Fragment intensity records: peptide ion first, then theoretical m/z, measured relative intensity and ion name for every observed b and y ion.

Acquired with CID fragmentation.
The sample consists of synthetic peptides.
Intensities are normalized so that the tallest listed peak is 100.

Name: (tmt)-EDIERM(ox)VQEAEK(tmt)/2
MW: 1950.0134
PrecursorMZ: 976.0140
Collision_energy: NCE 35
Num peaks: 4
376.276 50 y1
576.355 50 y3
739.398 100 y10²⁺
796.911 100 y11²⁺

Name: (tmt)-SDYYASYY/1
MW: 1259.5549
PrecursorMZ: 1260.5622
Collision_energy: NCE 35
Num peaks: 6
432.229 100 b2
595.292 59 b3
758.356 98 b4
829.393 96 b5
916.425 98 b6
1079.488 32 b7

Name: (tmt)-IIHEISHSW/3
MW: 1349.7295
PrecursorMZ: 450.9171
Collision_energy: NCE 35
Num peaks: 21
205.097 35 y1
292.129 70 y2
297.202 100 b3²⁺
315.156 3 y5²⁺
343.254 15 b1
361.724 98 b4²⁺
379.677 3 y6²⁺
418.266 27 b5²⁺
429.188 30 y3
456.338 60 b2
461.782 12 b6²⁺
504.749 2 y8²⁺
516.220 62 y4
530.311 50 b7²⁺
573.827 75 b8²⁺
593.397 33 b3
629.304 33 y5
722.440 8 b4
758.347 35 y6
835.524 17 b5
922.556 13 b6

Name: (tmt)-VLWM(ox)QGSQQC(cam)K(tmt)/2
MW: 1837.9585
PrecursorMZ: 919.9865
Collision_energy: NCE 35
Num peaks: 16
329.239 33 b1
376.276 50 y1
442.323 50 b2
536.306 33 y2
628.402 50 b3
664.365 33 y3
775.437 33 b4
792.424 17 y4
879.456 100 y5
903.496 33 b5
936.477 50 y6
1047.549 17 b7
1064.536 50 y7
1211.571 17 y8
1397.650 17 y9
1510.734 33 y10

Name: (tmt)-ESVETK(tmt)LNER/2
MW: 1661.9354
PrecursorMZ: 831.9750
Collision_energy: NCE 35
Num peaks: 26
304.162 4 y2
359.213 39 b1
418.204 18 y3
444.777 6 y5²⁺
446.245 31 b2
495.301 25 y6²⁺
531.289 20 y4
545.313 35 b3
559.822 6 y7²⁺
566.834 14 b6²⁺
609.356 14 y8²⁺
623.376 14 b7²⁺
652.872 96 y9²⁺
674.356 82 b4
680.398 47 b8²⁺
744.919 100 b9²⁺
775.404 14 b5
888.546 22 y5
989.594 100 y6
1118.637 39 y7
1132.661 18 b6
1217.705 25 y8
1245.745 16 b7
1304.737 67 y9
1359.788 14 b8
1488.831 71 b9

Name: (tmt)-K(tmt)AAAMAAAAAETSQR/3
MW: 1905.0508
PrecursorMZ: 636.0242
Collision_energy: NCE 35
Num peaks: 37
294.218 4 b1²⁺
303.178 1 y2
329.736 9 b2²⁺
365.255 19 b3²⁺
390.210 3 y3
400.773 30 b4²⁺
452.728 5 y9²⁺
466.294 39 b5²⁺
488.246 8 y10²⁺
491.257 21 y4
501.812 54 b6²⁺
537.331 100 b7²⁺
572.849 59 b8²⁺
587.428 2 b1
608.368 59 b9²⁺
620.300 13 y5
643.886 9 b10²⁺
658.465 1 b2
691.337 30 y6
708.408 27 b11²⁺
729.502 2 b3
758.932 7 b12²⁺
762.374 35 y7
800.539 4 b4
802.448 2 b13²⁺
833.411 28 y8
866.477 3 b14²⁺
904.448 24 y9
931.580 3 b5
975.485 13 y10
1002.617 3 b6
1073.654 2 b7
1106.526 5 y11
1144.691 1 b8
1177.563 4 y12
1248.600 1 y13
1319.637 1 y14

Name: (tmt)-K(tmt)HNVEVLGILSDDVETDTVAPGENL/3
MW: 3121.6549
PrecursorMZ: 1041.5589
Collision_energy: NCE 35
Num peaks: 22
529.262 34 y5
533.824 3 b5²⁺
583.358 5 b6²⁺
587.428 2 b1
600.299 16 y6
639.900 3 b7²⁺
668.411 5 b8²⁺
724.487 5 b2
781.495 5 b10²⁺
882.525 5 b12²⁺
940.038 11 b13²⁺
989.572 10 b14²⁺
1054.094 5 b15²⁺
1104.617 3 b16²⁺
1162.131 10 b17²⁺
1212.655 3 b18²⁺
1244.600 2 y12
1262.189 71 b19²⁺
1297.708 100 b20²⁺
1439.266 3 b23²⁺
1448.899 2 b9
1561.686 2 y15

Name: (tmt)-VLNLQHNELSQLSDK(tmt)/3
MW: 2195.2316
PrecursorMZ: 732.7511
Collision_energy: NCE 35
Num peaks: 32
329.239 3 b1
376.276 31 y1
442.323 2 b2
453.758 3 y6²⁺
467.787 17 b6²⁺
491.303 22 y2
524.809 26 b7²⁺
556.366 7 b3
578.335 100 y3
589.330 72 b8²⁺
631.843 13 y9²⁺
645.872 65 b9²⁺
669.450 8 b4
689.388 30 b10²⁺
691.419 57 y4
700.373 31 y10²⁺
753.417 36 b11²⁺
797.508 33 b5
809.959 82 b12²⁺
819.477 21 y5
820.944 8 y12²⁺
853.475 18 b13²⁺
906.509 55 y6
910.989 30 b14²⁺
934.567 15 b6
1019.593 23 y7
1048.610 2 b7
1148.636 9 y8
1177.653 2 b8
1262.679 8 y9
1290.737 2 b9
1399.738 1 y10

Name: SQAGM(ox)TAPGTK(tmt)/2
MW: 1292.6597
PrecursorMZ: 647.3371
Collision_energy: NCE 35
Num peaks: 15
216.098 1 b2
287.135 2 b3
376.276 6 y1
477.323 2 y2
491.192 4 b5
504.273 1 y8²⁺
534.345 2 y3
592.240 6 b6
603.821 1 y10²⁺
631.398 100 y4
663.277 13 b7
702.435 11 y5
803.482 7 y6
918.399 1 b10
1007.539 2 y8

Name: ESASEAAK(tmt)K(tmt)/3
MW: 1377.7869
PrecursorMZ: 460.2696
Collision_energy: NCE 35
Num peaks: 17
217.082 3 b2
288.119 4 b3
367.270 70 y2²⁺
375.151 5 b4
376.276 61 y1
402.789 49 y3²⁺
438.308 100 y4²⁺
502.267 28 b8²⁺
502.829 15 y5²⁺
504.194 7 b5
546.345 14 y6²⁺
575.231 5 b6
581.863 11 y7²⁺
646.268 2 b7
733.534 4 y2
804.571 1 y3
875.608 2 y4

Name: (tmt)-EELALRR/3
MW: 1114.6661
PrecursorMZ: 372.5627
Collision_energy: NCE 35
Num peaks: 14
175.119 19 y1
222.656 3 y3²⁺
258.174 5 y4²⁺
314.716 100 y5²⁺
331.220 4 y2
359.213 12 b1
379.238 8 y6²⁺
444.304 8 y3
471.285 32 b6²⁺
488.255 59 b2
515.341 3 y4
601.339 15 b3
672.377 7 b4
785.461 4 b5